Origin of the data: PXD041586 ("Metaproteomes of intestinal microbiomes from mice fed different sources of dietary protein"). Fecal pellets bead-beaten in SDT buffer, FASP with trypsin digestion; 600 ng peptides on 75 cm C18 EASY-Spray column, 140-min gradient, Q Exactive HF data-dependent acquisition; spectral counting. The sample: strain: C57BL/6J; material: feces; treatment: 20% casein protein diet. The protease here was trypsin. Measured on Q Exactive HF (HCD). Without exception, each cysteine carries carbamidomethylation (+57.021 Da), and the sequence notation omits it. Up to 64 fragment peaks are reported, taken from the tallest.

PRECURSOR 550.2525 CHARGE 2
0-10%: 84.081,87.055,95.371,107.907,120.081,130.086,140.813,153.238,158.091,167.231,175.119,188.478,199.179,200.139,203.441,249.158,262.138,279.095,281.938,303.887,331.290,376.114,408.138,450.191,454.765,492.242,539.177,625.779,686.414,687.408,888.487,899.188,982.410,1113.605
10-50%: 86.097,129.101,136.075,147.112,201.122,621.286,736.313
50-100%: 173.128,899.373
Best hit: SLYDEMVDK 0.99
Modified residues: none | Error: +0.1 ppm | Backbone bonds with an ion: 6 of 8 | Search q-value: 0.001 | Observed mass: 1098.490 Da | Peptide ends: one end was not made by the enzyme | Residues the ladder does not order: S1-L2, M6-V7
Peaks accounted for: 173.13: a2, 899.37: y7, 86.10: Imm-L/I, 136.08: Imm-Y, 201.12: b2, 736.31: y6, 147.11: y1, 129.10: y1-H2O, 621.29: y5, 408.14: int YDE, 262.14: y2, 84.08: Imm-K-NH3, 279.10: int YD, 492.24: y4, 539.18: int YDEM, 376.11: int DEM, 450.19: y7(2+), 130.09: y1-NH3